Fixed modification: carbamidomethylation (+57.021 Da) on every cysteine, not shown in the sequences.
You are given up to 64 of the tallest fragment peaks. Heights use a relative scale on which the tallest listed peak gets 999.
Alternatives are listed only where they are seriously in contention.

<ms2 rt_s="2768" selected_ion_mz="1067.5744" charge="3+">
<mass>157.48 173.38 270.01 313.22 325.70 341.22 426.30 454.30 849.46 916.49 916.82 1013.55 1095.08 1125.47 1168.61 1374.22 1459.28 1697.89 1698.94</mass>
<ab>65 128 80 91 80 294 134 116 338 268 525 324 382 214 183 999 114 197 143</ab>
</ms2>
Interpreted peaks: 849.46 is y15++; 1013.55 is y19++; 1095.08 is y20++ +Y; 1168.61 is y21++ +F; 1374.22 is y25++; 1459.28 is y27++ +GL; 341.22 is b4; 454.30 is b5 +L; 313.22 is a4
Leading candidate: GIIGLPSNLFYGTGIPACIVILDKENAQAR, 60%

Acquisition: The sample was obtained from Ferrimicrobium acidiphilum DSM 19497. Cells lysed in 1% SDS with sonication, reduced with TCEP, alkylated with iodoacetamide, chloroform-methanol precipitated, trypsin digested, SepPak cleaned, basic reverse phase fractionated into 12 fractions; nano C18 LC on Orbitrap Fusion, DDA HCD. Sample details: strain: DSM 19497; material: cells. The digest was prepared with trypsin. The fragmentation method was HCD, and the measurements were made on Orbitrap Fusion.